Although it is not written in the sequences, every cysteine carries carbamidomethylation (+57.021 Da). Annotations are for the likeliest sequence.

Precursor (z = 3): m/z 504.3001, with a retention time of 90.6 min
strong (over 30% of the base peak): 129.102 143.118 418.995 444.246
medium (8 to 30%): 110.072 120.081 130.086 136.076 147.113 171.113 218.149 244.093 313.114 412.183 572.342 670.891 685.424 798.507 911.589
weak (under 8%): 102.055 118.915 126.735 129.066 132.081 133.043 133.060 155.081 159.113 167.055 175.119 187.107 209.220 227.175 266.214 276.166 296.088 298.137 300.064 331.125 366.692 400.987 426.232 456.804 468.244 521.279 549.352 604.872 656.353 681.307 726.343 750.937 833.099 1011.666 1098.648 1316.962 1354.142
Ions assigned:
102.055 → imm E
129.102 → y1-H2O
130.086 → y1-NH3
143.118 → a2
147.113 → y1
159.113 → int. SV-CO
171.113 → b2
187.107 → int. SV
218.149 → y2
227.175 → int. LL
244.093 → int. DQ
298.137 → int. PEA
313.114 → int. DQS-H2O
331.125 → int. DQS
426.232 → y4-H2O
444.246 → y4
549.352 → y10++
572.342 → y5
604.872 → y11-NH3++
670.891 → y12++
685.424 → y6
798.507 → y7
911.589 → y8
Best match: AVDQSVLLLKPEAK
Reliability: almost certain, 99%
Close rivals: nothing close
PTMs: none; Monoisotopic mass: 1509.8766 Da; Backbone bonds with an ion: 9 of 13; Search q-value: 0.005; From protein: Pregnancy zone protein (Pzp, Q61838); Organism: Mus musculus; Specificity: one end was not made by the enzyme; Order not fixed by the main ion series: A1-V2, D3-Q4, S5-V6, P11-E12

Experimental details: Organism of origin: Mus musculus. Sample details: material: cerebrospinal fluid; time: adult. The peptides result from digestion with trypsin. The measurements used Q Exactive as the mass spectrometer and HCD for fragmentation.